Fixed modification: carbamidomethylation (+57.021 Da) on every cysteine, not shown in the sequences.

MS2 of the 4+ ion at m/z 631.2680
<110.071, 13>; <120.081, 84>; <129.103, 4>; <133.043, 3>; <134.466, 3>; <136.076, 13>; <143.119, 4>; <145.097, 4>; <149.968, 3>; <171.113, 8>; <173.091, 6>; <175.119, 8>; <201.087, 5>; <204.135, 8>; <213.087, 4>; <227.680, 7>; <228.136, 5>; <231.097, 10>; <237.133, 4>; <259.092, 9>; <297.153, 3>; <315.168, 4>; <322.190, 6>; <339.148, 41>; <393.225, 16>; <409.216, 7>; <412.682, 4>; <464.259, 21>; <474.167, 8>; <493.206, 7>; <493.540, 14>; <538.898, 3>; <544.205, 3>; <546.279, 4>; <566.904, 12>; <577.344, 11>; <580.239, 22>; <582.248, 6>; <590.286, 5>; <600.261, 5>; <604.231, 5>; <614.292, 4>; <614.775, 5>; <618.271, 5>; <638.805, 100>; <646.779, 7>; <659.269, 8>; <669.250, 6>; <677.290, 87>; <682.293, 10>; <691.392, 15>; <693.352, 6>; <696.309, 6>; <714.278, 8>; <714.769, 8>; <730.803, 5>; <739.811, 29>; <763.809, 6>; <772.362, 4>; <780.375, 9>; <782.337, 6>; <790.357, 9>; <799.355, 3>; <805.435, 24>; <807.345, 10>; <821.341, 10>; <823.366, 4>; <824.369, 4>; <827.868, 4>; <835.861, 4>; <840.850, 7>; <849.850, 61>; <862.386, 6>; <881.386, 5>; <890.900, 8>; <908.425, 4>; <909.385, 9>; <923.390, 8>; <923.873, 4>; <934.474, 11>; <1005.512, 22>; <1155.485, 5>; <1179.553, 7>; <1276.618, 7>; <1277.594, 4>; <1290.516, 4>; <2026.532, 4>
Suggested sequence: TAVHSEFMHDHADYGFPSCEGK [firm, 99%]
Modifications: only the fixed ones
Theoretical neutral mass: 2521.0427 Da
Bonds covered: 13 of 21
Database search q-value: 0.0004
Source protein: Glutathione reductase, mitochondrial (GSR, P00390)
Protein positions: 116-137
Protein's organism: Homo sapiens
Measured neutral mass: 2521.043 Da
Cleavage: one end was not made by the enzyme
Marked peaks: 677.290 [y6], 120.081 [imm. F], 849.850 [b15++], 339.148 [y6++], 739.811 [b13++], 580.239 [y5], 493.540 [b13+++], 136.076 [imm. Y], 110.071 [imm. H], 566.904 [b15+++], 807.345 [y7-NH3], 821.341 [b14++], 682.293 [b12++], 659.269 [y6-H2O], 171.113 [internal AV], 474.167 [internal PSCE], 204.135 [y2], 923.390 [b16++], 840.850 [b15-H2O++], 409.216 [b4], 493.206 [y4], 646.779 [b11++], 173.091 [b2], 1155.485 [b10], 730.803 [b13-H2O++], 881.386 [y8], 145.097 [a2], 412.682 [y7++], 237.133 [internal VH], 824.369 [y7], 129.103 [y1-H2O], 772.362 [b7], 315.168 [y3-H2O], 143.119 [internal AV-CO], 133.043 [imm. C(cam)]

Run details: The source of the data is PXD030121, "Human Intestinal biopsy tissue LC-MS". The sample is from Homo sapiens. Sample details: material: colon biopsy tissue; clinical group: severe ulcerative colitis; treatment: none (no infliximab history). Digestion protease: trypsin. MS instrument: Orbitrap Exploris 480 | fragmentation: HCD.